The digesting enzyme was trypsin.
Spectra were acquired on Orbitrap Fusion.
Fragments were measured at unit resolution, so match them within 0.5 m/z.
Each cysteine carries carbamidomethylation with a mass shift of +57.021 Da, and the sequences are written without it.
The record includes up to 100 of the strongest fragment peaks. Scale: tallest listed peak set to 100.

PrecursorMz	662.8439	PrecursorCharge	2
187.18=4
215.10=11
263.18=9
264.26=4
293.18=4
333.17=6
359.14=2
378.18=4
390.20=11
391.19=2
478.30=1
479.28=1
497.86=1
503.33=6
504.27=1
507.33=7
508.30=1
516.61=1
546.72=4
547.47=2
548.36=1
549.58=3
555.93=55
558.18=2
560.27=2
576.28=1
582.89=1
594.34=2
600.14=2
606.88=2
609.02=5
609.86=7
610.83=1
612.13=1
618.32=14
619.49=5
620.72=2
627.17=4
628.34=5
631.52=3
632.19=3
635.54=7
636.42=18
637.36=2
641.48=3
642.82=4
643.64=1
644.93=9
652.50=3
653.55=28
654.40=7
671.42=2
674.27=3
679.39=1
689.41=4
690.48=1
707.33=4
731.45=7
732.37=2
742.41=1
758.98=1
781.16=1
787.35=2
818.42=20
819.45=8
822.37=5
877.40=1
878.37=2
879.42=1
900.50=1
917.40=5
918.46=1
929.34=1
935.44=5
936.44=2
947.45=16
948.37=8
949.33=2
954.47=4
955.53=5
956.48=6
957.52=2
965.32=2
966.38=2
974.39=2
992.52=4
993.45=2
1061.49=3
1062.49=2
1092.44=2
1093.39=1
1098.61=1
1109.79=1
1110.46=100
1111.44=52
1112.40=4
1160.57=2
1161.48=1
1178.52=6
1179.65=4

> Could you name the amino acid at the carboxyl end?
Lysine, symbol K.

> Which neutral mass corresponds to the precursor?
The expression (m/z − 1.00728) × 2 evaluates to 1323.673 Da.

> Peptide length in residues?
Residues: 11.

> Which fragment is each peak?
{"333.17": "y2", "390.20": "y3", "503.33": "y4", "618.32": "y5", "731.45": "y6", "818.42": "y7", "947.45": "y8", "1110.46": "y9", "555.93": "y9^2", "215.10": "b2", "378.18": "b3", "507.33": "b4", "707.33": "b6", "822.37": "b7", "935.44": "b8", "992.52": "b9", "1178.52": "b10", "689.41": "b6-H2O", "917.40": "b8-H2O", "1160.57": "b10-H2O", "187.18": "a2", "653.55": "parent-H2O^2", "391.19": "y3 isotope", "504.27": "y4 isotope", "508.30": "b4 isotope", "619.49": "y5 isotope", "690.48": "b6-H2O isotope", "732.37": "y6 isotope", "819.45": "y7 isotope", "918.46": "b8-H2O isotope", "936.44": "b8 isotope", "948.37": "y8 isotope", "993.45": "b9 isotope", "1111.44": "y9 isotope", "1161.48": "b10-H2O isotope", "1179.65": "b10 isotope"}

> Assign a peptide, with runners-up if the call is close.
TIYESLDLGWK
Match confidence: confident
Runners-up: none close